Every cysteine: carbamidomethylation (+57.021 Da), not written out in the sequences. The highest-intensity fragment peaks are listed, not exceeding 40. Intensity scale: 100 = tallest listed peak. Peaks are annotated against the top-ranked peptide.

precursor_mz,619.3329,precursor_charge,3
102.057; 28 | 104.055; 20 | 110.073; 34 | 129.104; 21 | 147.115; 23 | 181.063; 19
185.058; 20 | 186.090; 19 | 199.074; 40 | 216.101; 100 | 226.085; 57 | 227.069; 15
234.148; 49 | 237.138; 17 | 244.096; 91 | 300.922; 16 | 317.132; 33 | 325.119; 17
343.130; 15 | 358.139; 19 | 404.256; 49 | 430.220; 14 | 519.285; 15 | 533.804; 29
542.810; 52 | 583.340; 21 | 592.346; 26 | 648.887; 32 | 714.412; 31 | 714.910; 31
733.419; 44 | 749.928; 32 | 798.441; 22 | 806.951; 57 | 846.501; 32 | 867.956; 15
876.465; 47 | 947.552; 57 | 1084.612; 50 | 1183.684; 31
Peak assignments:
| m/z | ion |
|---|---|
| 102.057 | imm E |
| 104.055 | imm M |
| 110.073 | imm H |
| 129.104 | y1-H2O |
| 147.115 | y1 |
| 186.090 | internal-NA |
| 216.101 | a2 |
| 226.085 | b2-H2O |
| 227.069 | b2-NH3 |
| 234.148 | y2 |
| 237.138 | internal-VH |
| 244.096 | b2 |
| 317.132 | internal-NAM |
| 358.139 | b3 |
| 404.256 | y4 |
| 430.220 | internal-NAMI |
| 519.285 | y5 |
| 533.804 | y10-H2O 2+ |
| 542.810 | y10 2+ |
| 583.340 | y11-H2O 2+ |
| 592.346 | y11 2+ |
| 648.887 | y12 2+ |
| 714.412 | y13 2+ |
| 714.910 | y13 2+ M+1 |
| 733.419 | y7 |
| 749.928 | y14 2+ |
| 798.441 | y15-NH3 2+ |
| 806.951 | y15 2+ |
| 846.501 | y8 |
| 947.552 | y9 |
| 1084.612 | y10 |
| 1183.684 | y11 |
Candidates:
* NENAMIVHTLITDGLSK (0.99)
Mods: none; Molecular formula: C79H134N22O27S; Precursor error: +14.0 ppm; Share of listed intensity explained: 86%; Bond coverage: 13 of 16; Protein: Putative pyruvate, phosphate dikinase regulatory protein (RAK27_04905, A0AAW9K6T9); Protein positions: 59-75; Measured neutral mass: 1854.977 Da

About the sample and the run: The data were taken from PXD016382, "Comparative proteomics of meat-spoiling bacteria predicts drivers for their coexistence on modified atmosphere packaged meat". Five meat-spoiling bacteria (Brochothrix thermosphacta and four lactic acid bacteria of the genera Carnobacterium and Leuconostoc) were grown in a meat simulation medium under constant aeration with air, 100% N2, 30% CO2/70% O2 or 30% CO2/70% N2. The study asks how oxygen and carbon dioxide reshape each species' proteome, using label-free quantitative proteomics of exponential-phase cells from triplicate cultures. Recorded for this sample: material: bacterial cells; medium: meat simulation medium; time: exponential growth phase. Digestion protease: trypsin. Instrument and fragmentation method: Q Exactive HF-X, HCD.